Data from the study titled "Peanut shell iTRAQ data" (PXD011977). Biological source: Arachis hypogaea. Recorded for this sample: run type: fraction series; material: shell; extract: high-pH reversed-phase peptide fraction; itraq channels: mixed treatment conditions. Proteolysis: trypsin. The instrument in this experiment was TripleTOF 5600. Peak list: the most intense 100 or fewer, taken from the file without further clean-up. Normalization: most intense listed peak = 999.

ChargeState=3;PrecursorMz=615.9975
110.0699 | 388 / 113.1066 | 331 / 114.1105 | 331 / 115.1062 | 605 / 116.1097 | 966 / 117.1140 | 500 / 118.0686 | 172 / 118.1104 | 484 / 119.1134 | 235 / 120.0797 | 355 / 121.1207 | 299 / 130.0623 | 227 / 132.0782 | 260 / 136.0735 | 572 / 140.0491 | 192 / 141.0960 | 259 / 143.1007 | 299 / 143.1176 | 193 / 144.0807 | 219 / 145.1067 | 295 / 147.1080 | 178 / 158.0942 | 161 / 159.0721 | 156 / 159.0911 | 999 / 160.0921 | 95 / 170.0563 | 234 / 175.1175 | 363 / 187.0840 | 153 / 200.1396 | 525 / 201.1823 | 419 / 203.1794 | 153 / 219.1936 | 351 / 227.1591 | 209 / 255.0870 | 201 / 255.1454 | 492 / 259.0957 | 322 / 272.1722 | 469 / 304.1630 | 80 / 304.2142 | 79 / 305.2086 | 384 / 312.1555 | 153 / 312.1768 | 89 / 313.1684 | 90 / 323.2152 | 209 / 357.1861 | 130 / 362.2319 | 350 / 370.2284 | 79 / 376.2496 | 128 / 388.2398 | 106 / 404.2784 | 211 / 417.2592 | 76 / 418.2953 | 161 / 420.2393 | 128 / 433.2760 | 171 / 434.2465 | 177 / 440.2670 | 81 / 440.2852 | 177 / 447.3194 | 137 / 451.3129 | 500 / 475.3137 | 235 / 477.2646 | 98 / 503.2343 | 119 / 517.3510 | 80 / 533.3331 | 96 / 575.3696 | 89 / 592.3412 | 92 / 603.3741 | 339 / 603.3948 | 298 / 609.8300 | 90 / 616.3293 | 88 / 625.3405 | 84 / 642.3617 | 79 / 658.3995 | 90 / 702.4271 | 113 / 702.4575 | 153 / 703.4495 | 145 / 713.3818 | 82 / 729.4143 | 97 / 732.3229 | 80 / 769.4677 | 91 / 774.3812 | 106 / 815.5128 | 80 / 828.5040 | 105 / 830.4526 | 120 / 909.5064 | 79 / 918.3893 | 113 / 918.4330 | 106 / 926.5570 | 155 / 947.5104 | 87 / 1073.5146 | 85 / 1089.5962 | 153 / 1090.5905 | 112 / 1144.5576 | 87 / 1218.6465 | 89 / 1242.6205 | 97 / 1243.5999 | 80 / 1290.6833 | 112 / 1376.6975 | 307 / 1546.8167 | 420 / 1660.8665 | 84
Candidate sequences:
1) [iTRAQ8plex]-GLQVLLADNDDVNR	90%
Theoretical neutral mass: 1844.9899 Da
Mass error: -10.4 ppm
Bonds covered: 8 of 13
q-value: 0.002
Order not shown by the fragments: A7-D8, N9-N13
What each peak is: y1 +R (175.1175), y6 (732.3229), y8 +AD (918.3893), y10 +LL (1144.5576), y11 +V (1243.5999), b1 +[iTRAQ8plex]-G (362.2319), b2 +L (475.3137), b3 +Q (603.3741), b5 +VL (815.5128), y1-NH3 (158.0942), a2 (447.3194), a3 (575.3696), tag ion (305.2086), reporter (113.1066), reporter (114.1105), reporter (115.1062), reporter (116.1097), reporter (117.1140), reporter (118.1104), reporter (119.1134), reporter (121.1207)